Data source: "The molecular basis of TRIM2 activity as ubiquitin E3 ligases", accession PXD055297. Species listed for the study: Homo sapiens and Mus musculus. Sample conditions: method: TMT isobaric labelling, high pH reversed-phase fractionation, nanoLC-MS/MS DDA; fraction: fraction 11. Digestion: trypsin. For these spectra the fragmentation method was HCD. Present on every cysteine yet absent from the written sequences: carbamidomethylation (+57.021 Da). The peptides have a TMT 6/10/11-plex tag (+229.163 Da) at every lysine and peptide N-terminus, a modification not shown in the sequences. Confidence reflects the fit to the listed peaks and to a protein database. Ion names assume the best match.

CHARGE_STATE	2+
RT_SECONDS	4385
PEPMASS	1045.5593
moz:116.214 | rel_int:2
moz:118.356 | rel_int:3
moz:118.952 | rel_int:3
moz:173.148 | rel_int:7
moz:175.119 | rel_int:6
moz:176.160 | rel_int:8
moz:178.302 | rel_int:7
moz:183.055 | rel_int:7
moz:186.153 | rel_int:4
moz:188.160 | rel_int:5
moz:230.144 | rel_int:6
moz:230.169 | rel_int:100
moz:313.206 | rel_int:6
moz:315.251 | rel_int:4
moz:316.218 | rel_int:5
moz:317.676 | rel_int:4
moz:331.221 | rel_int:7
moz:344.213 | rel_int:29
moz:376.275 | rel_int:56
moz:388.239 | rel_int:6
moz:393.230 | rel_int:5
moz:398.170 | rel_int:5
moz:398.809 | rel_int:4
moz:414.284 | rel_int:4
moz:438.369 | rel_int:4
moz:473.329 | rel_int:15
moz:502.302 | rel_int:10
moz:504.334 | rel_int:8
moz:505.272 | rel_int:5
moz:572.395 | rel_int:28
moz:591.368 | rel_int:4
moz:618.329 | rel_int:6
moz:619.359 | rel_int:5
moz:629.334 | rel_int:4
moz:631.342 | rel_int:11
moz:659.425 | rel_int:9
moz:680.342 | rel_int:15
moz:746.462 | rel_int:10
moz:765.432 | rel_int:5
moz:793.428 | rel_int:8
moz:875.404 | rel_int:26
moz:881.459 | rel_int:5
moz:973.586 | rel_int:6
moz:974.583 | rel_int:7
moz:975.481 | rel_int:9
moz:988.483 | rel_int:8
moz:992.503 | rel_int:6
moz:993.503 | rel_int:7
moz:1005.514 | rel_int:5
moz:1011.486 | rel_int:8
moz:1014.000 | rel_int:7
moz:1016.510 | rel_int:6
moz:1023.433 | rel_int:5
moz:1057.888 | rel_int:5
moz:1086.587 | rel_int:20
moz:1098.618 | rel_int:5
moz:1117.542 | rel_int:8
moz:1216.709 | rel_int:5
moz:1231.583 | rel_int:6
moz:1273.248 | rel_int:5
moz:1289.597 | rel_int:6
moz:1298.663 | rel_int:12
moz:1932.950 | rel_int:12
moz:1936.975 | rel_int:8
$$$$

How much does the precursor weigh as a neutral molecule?
First m/z − 1.00728, then × 2: 2089.104 Da.

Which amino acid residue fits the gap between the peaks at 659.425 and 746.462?
The two peaks differ by 87.037; this matches serine (S), residue mass 87.032.

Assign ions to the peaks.
230.169 = intact tag; 376.275 = y1; 344.213 = b1; 572.395 = y3; 875.404 = b5; 631.342 = b3; 746.462 = y5; 502.302 = a2; 659.425 = y4; 988.483 = b6; 1117.542 = b7; 974.583 = y8 M+1; 1231.583 = b9; 973.586 = y8; 316.218 = a1

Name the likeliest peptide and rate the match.
NWTEDIEGGISSPVK (99%)